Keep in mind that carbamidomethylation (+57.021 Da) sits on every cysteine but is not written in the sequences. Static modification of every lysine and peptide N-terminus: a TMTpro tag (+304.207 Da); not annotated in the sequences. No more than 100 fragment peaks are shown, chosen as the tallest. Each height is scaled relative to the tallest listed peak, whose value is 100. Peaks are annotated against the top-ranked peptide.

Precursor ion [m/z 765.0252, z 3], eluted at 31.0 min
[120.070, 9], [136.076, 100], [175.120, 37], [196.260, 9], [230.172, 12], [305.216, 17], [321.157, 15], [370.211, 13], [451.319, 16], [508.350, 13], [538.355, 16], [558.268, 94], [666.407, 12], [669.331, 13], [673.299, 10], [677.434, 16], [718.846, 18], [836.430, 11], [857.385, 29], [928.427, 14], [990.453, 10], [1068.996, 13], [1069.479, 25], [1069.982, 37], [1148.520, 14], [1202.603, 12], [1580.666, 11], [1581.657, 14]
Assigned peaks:
- 136.076: imm. Y
- 558.268: y4
- 175.120: y1
- 857.385: y7
- 718.846: b9(2+)
- 305.216: intact tag
- 321.157: y2-17
- 928.427: y8
- 1148.520: y10
- 370.211: b3(2+)
- 1202.603: b7
- 836.430: b4-17
- 673.299: y5
Likeliest peptide: YRDNYEGYAPSDGYYR (prob. 90%)
Chemical formula: C97[13C]7H142N24[15N]2O33
Share of listed intensity explained: 63%
Protein: Synaptic vesicle glycoprotein 2B (Sv2b, Q8BG39)
Observed mass: 2292.054 Da
Order not shown by the fragments: Y1-D3, N4-E6, P10-S11, G13-Y15

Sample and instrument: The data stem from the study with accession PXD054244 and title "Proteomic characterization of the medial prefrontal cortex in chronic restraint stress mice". The sample originates from Mus musculus. Digestion was done with trypsin. What were the spectra measured on? Orbitrap Fusion Lumos.